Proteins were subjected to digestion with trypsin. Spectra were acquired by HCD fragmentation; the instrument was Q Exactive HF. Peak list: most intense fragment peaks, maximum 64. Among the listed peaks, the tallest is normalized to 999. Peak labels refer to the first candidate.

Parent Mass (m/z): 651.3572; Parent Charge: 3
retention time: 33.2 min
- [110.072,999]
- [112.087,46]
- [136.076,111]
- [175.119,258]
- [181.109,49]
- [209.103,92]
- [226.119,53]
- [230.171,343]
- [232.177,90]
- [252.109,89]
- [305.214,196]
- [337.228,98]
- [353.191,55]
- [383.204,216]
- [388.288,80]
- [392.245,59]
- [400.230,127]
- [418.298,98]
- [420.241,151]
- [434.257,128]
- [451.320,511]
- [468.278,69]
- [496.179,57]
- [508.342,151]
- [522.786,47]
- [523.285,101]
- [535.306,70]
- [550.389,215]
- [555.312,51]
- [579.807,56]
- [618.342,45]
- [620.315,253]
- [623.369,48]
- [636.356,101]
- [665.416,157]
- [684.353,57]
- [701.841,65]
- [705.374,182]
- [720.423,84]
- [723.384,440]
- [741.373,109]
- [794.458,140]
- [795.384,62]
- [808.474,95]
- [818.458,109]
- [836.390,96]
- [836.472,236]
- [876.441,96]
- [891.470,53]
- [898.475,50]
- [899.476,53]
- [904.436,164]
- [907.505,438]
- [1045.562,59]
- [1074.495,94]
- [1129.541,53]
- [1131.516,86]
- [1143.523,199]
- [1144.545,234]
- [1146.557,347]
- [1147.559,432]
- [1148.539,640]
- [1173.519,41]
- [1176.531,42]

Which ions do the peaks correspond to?
y1+ +K(+304.21) at 451.320, y2+ +V at 550.389, y3+ +D at 665.416, y4+ +E at 794.458, y6+ +HN at 1045.562, y6++ at 523.285, b1+ +(+304.21)-E at 434.257, b2+ +T at 535.306, b3+ +T at 636.356, b4+ +S at 723.384, b5+ +I at 836.472, b6+ +A at 907.505, b7++ +H at 522.786, b8++ +N at 579.807, b10++ +ED at 701.841, y5-NH3+ at 891.470, b3-H2O+ at 618.342, b4-H2O+ at 705.374, b5-H2O+ at 818.458, a5+ at 808.474, internal AH-CO at 181.109, internal AH at 209.103, internal HN at 252.109, internal HNED at 496.179, immonium H at 110.072, tag ion at 305.214

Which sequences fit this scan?
(+304.21)-ETTSIAHNEDVK(+304.21)
Confidence: confident

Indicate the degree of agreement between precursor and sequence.
Theoretical m/z 651.3575; mass error -0.5 ppm.